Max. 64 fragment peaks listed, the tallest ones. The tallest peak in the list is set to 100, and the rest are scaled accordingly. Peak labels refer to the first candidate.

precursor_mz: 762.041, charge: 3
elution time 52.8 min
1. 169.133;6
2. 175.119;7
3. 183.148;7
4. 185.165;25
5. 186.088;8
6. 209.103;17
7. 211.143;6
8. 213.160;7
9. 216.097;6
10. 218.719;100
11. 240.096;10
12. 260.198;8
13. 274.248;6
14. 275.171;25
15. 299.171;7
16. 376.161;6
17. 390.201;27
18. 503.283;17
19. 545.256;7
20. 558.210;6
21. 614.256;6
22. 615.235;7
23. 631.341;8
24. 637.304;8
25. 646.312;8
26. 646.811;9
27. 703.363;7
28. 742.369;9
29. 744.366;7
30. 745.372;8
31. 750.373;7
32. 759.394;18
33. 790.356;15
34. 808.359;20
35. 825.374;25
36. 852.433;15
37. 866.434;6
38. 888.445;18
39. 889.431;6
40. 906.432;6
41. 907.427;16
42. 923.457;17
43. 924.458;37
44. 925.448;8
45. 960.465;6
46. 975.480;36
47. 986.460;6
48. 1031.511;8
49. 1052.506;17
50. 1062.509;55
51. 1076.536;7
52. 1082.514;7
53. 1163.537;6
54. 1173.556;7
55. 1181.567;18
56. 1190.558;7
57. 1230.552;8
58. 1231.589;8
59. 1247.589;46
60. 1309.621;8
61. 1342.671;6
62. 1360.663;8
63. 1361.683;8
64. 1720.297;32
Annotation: 275.171: y3 | 390.201: y4 | 503.283: y5 | 631.341: y6 | 759.394: y7 | 888.445: y8 | 975.480: y9 | 1062.509: y10 | 1190.558: y11 | 1247.589: y12 | 1360.663: y13 | 558.210: b6 | 615.235: b7 | 825.374: b9 | 924.458: b10 | 1309.621: b14 | 742.369: y7-NH3 | 1173.556: y11-NH3 | 1230.552: y12-NH3 | 1342.671: y13-H2O | 808.359: b9-NH3 | 906.432: b10-H2O | 907.427: b10-NH3 | 1076.536: b12-H2O | 183.148: PI-CO internal | 185.165: IV-CO internal | 186.088: GQ internal | 211.143: PI internal | 213.160: IV internal | 216.097: QS internal | 299.171: LGQ internal
Candidate sequences:
  AAEGNDGPIVLGQSSEQQLDGAK: 99%
Mods: none; Elemental formula: C94H154N28O38; Calculated mass: 2283.0979 Da; Matched intensity: 54%; Backbone bonds with an ion: 14 of 22; Organism: Drosophila melanogaster; Measured neutral mass: 2283.101 Da; Order not shown by the fragments: A1-D6, P8-I9, G21-K23

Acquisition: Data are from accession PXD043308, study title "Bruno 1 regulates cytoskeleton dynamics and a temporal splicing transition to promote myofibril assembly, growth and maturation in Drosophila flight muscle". Sample organism: Drosophila melanogaster. Conditions of this sample: material: flight muscle. Digestion: trypsin. The measurements used Q Exactive HF as the mass spectrometer and HCD for fragmentation.